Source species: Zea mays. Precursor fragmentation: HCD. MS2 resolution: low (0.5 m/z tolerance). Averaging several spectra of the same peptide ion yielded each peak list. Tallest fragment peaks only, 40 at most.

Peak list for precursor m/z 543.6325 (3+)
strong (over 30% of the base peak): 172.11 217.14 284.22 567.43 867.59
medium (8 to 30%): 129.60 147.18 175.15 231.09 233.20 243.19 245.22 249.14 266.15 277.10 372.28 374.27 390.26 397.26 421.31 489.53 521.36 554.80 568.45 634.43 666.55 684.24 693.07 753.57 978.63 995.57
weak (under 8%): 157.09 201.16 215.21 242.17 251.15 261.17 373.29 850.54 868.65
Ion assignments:
- y1, 147.18
- a2, 217.14
- b2, 245.22
- b4++, 261.17
- y2-H2O, 266.15
- y2, 284.22
- b3, 374.27
- y3, 397.26
- y9-H2O++, 489.53
- b4, 521.36
- y10++, 554.80
- y5, 567.43
- y5 iso1, 568.45
- b5, 634.43
- y6, 666.55
- y12++, 693.07
- y7, 753.57
- y8-NH3, 850.54
- y8, 867.59
- y8 iso1, 868.65
- y9-NH3, 978.63
- y9, 995.57
Proposed peptide: MIEFLQNSVGIIHK
Conf.: 99%
Mods: none | Backbone bonds with an ion: 11 of 13 | Residues the ladder does not order: M1-I2, G10-I11